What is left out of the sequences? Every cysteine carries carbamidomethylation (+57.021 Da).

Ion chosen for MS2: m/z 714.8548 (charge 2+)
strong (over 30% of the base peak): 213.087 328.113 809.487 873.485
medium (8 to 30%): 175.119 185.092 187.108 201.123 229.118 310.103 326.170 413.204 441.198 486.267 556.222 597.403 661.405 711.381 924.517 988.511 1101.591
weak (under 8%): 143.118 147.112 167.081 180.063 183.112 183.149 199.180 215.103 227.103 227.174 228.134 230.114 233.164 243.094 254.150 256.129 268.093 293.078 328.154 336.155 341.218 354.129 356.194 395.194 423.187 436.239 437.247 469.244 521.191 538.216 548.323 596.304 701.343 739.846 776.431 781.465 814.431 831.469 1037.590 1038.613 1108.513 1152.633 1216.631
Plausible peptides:
1. DPDLDPDLLM(ox)LR, 0.99
Chemical formula: C61H101N15O22S; Monoisotopic mass: 1427.6966 Da; Bonds covered: 8 of 11; Observed mass: 1427.695 Da; Residues whose order the peaks leave open: D1-P2, L9-L11
Explained peaks: y1 175.119, y4 548.323, y5 661.405, y6 776.431, y7 873.485, y7 2+ 437.247, y8 988.511, y9 1101.591, y10 1216.631, b2 213.087, b3 328.113, b4 441.198, b5 556.222, y5-CH4SO 597.403, y7-CH4SO 809.487, y8-CH4SO 924.517, b3-H2O 310.103, b4-H2O 423.187, b5-H2O 538.216, a2 185.092, a4 413.204, internal-LL-CO 199.180, internal-DL-CO 201.123, internal-LL 227.174, internal-DL 229.118, internal-PDL 326.170

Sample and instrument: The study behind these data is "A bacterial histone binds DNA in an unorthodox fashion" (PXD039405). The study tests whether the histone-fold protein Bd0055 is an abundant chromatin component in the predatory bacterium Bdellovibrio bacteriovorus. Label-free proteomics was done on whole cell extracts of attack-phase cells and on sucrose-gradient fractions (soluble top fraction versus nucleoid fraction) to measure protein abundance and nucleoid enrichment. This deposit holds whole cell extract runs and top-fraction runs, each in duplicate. Recorded for this sample: organism: Bdellovibrio bacteriovorus; material: cells; extract: whole cell extract; method: Q Exactive, HCD, 120 min gradient. Protease used: trypsin. The fragmentation method was HCD.